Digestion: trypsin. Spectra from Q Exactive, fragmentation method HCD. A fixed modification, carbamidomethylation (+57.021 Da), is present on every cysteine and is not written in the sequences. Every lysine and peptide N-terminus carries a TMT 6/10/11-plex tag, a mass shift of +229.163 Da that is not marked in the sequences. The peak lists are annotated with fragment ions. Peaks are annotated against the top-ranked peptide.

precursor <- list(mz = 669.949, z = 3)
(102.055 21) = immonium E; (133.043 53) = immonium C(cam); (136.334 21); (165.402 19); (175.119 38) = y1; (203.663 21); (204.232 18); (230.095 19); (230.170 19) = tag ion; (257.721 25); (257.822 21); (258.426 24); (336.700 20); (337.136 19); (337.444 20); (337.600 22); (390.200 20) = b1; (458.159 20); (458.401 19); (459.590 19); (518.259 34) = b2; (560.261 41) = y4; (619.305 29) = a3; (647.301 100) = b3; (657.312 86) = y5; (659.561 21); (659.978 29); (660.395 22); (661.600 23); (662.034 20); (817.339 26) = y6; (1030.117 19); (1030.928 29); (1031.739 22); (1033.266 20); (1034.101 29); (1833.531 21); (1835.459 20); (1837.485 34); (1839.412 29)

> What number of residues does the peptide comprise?
14 amino acid residues.

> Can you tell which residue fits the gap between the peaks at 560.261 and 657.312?
That is a gap of 97.051, so it matches proline (P) (residue mass 97.053).

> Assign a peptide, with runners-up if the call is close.
1. CQEPCTGECPPCQR, probability 99%

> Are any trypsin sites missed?
None.

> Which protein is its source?
NFX1-type zinc finger-containing protein 1 (Znfx1, Q8R151), residues 1467 to 1480.

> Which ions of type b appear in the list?
b1, b2 and b3.